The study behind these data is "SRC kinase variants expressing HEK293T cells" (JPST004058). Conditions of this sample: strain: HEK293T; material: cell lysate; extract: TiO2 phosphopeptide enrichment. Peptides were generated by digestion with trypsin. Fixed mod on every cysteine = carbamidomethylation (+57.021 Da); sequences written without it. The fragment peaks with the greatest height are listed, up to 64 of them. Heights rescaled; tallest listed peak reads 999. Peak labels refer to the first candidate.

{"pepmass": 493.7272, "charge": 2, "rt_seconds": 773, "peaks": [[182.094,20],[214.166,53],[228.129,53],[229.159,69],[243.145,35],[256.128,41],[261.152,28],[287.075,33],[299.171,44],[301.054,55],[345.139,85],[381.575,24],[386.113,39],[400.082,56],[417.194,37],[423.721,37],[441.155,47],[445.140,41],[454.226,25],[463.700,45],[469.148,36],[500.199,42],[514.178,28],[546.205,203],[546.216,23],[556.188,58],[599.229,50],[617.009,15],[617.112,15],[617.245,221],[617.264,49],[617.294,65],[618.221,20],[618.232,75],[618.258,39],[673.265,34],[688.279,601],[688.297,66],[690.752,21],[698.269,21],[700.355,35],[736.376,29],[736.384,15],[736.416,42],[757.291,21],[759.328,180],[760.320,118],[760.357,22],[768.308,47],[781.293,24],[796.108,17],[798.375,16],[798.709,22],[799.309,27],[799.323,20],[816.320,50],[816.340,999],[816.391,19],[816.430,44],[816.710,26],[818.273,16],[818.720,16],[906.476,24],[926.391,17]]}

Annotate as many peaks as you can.
299.17 b4; 386.11 int. AAY(+79.97); 546.21 y4; 617.25 y5; 688.28 y6; 759.33 y7; 799.31 y8-NH3; 816.34 y8

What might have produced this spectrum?
AVGAAAY(+79.97)GAR 0.99

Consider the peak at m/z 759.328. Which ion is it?
Ion y7 is the peak at m/z 759.328: the last 7 residues (AAAYGAR), charge 1+.

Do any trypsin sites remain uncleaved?
None present.

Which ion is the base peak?
Ion: y8. m/z: 816.340. Corresponds to the last 8 residues (GAAAYGAR), charge 1+.

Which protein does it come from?
Headcase protein homolog (HECA, Q9UBI9), residues 254 to 263.